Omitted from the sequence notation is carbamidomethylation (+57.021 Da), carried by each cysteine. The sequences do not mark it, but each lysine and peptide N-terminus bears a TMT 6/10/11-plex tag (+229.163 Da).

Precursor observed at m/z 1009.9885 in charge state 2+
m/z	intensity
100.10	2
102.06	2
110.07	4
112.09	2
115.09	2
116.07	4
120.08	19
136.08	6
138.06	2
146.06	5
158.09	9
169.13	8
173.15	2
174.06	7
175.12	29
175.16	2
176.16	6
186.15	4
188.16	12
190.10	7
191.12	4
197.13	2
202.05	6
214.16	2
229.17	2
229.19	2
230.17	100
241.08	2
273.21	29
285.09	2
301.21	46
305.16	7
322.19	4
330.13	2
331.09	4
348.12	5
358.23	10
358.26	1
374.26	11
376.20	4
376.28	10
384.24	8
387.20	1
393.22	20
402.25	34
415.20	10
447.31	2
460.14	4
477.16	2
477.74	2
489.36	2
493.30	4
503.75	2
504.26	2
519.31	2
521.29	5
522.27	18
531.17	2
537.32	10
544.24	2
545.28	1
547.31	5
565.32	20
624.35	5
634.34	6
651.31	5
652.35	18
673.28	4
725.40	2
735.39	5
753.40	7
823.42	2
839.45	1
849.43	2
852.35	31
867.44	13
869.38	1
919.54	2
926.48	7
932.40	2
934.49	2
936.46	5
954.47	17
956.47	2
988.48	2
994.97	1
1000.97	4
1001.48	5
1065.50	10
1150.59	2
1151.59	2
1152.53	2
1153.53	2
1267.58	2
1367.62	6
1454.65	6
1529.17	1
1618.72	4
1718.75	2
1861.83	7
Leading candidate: ATYSTNSPVW(diox)EEAFR
Assignment confidence: very likely
Molecular formula: C87[13C]4H132N21[15N]O30
Monoisotopic mass: 2017.9584 Da
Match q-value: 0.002
Protein: Extended synaptotagmin-1 (Esyt1, Q3U7R1)
Taxon: Mus musculus
Order not fixed by the main ion series: P8-V9
Ion assignments: 230.17 whole tag; 301.21 b1; 402.25 b2; 852.35 y6-NH3; 273.21 a1; 175.12 y1; 565.32 b3; 393.22 y3; 120.08 imm(F); 652.35 b4; 522.27 y4; 954.47 b7; 867.44 b6; 374.26 a2; 415.20 int(PVW(diox)); 537.32 a3; 1065.50 y8; 158.09 y1-NH3; 169.13 int(PV-CO); 384.24 b2-H2O; 305.16 y2-NH3; 753.40 b5; 926.48 a7; 136.08 imm(Y); 1454.65 y12; 634.34 b4-H2O; 1367.62 y11; 624.35 a4; 735.39 b5-H2O; 651.31 y5; 348.12 int(W(diox)E); 1001.48 precursor-NH3++; 936.46 b7-H2O; 547.31 b3-H2O; 673.28 int(PVW(diox)EE); 376.20 y3-NH3; 322.19 y2; 1000.97 precursor-H2O++; 544.24 int(PVW(diox)E); 1153.53 y9 M+1; 725.40 a5; 849.43 b6-H2O; 112.09 imm(R-NH3); 1151.59 b9 M+1; 197.13 int(PV); 477.16 int(W(diox)EE); 1152.53 y9; 102.06 imm(E); 1150.59 b9; 504.26 y4-H2O; 330.13 int(EEA); 869.38 y6; 839.45 a6

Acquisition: The sample under study is from Mus musculus. Sample conditions: strain: C57BL/6 background; material: tibialis anterior muscle; health: mixed: healthy and Duchenne muscular dystrophy models; multiplexed genotypes: wild type, mdx, mdx52 (3 mice each); fraction: IEF fraction 56. Peptides were produced with trypsin as the protease. Note that the data were acquired on Q Exactive with HCD fragmentation.